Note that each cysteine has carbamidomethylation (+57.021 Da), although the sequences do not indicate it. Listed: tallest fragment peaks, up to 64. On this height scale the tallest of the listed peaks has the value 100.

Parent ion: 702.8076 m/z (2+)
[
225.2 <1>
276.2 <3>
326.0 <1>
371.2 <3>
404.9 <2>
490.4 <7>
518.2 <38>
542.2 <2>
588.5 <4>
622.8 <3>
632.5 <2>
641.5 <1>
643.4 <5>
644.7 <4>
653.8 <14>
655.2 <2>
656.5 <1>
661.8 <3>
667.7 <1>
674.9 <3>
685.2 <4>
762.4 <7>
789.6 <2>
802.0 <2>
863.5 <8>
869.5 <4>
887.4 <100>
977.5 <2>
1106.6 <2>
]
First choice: FQEIPFTNES[Phospho]L - almost certain
Mass error: -0.3 ppm
Matched intensity: 84%
Bond coverage: 6 of 10
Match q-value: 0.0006
Residues whose order the peaks leave open: F1-Q2, E3-I4, P5-F6, S10-L11
Ion assignments:
887.4,y7
518.2,b4
653.8,precursor-H3PO4^2
863.5,b7
762.4,b6
490.4,a4
643.4,y5
869.5,y7-H2O
276.2,b2
542.2,y4
977.5,b8
789.6,y7-H3PO4
1106.6,b9

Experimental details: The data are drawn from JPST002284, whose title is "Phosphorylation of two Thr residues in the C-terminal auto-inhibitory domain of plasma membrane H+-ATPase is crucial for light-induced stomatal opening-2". The sample material stems from Arabidopsis thaliana. Experimental condition: material: guard cell protoplasts; extract: phosphopeptide enrichment (HAMMOC titania). The protease here was trypsin. The peptides were measured on LTQ Orbitrap. MS2 resolution: low (0.5 m/z tolerance).